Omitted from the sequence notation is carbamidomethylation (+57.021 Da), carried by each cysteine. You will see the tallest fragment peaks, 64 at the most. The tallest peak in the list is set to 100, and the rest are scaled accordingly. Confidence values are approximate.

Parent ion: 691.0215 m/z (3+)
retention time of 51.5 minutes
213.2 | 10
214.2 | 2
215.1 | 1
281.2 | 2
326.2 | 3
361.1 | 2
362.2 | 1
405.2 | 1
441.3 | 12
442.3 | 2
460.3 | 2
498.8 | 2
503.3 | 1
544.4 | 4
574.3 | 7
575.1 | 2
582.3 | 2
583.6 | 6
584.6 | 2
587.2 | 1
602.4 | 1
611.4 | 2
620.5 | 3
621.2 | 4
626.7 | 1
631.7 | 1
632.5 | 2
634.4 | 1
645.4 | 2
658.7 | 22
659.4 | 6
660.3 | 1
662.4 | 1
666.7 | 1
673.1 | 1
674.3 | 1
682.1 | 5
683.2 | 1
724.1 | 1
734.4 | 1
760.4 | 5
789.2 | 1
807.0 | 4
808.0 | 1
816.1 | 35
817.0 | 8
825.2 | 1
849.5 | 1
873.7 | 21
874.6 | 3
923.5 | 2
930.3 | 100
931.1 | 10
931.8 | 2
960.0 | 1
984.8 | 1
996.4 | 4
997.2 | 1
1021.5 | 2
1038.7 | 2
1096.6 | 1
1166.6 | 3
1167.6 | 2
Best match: LVIDPSNVHVFSQETTER (0.99)
Mods: none
Formula: C90H143N25O31
Mass error: +2.2 ppm
Explained intensity: 65%
Bond coverage: 4 of 17
Measured neutral mass: 2070.043 Da
Fragment assignments:
213.2 | 10 (b_2)
214.2 | 2 (unknown)
215.1 | 1 (unknown)
281.2 | 2 (unknown)
326.2 | 3 (b_3)
361.1 | 2 (unknown)
362.2 | 1 (unknown)
405.2 | 1 (unknown)
441.3 | 12 (b_4)
442.3 | 2 (b_4 13C)
460.3 | 2 (unknown)
498.8 | 2 (unknown)
503.3 | 1 (unknown)
544.4 | 4 (y_14+++)
574.3 | 7 (unknown)
575.1 | 2 (unknown)
582.3 | 2 (unknown)
583.6 | 6 (unknown)
584.6 | 2 (unknown)
587.2 | 1 (unknown)
602.4 | 1 (unknown)
611.4 | 2 (b_11++)
620.5 | 3 (y_16+++)
621.2 | 4 (unknown)
626.7 | 1 (unknown)
631.7 | 1 (unknown)
632.5 | 2 (unknown)
634.4 | 1 (unknown)
645.4 | 2 (unknown)
658.7 | 22 (y_11-NH3++)
659.4 | 6 (unknown)
660.3 | 1 (unknown)
662.4 | 1 (unknown)
666.7 | 1 (unknown)
673.1 | 1 (unknown)
674.3 | 1 (unknown)
682.1 | 5 (unknown)
683.2 | 1 (unknown)
724.1 | 1 (unknown)
734.4 | 1 (unknown)
760.4 | 5 (unknown)
789.2 | 1 (unknown)
807.0 | 4 (y_14-H2O++)
808.0 | 1 (unknown)
816.1 | 35 (y_14++)
817.0 | 8 (unknown)
825.2 | 1 (unknown)
849.5 | 1 (unknown)
873.7 | 21 (y_15++)
874.6 | 3 (unknown)
923.5 | 2 (unknown)
930.3 | 100 (y_16++)
931.1 | 10 (unknown)
931.8 | 2 (unknown)
960.0 | 1 (unknown)
984.8 | 1 (unknown)
996.4 | 4 (unknown)
997.2 | 1 (unknown)
1021.5 | 2 (unknown)
1038.7 | 2 (unknown)
1096.6 | 1 (unknown)
1166.6 | 3 (unknown)
1167.6 | 2 (unknown)

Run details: Origin (species): Cutibacterium granulosum DSM 20700. Enzymatic digestion was performed using trypsin. Recorded with CID fragmentation (instrument: Orbitrap Fusion Lumos). The fragment scans are low resolution (about ±0.5 m/z).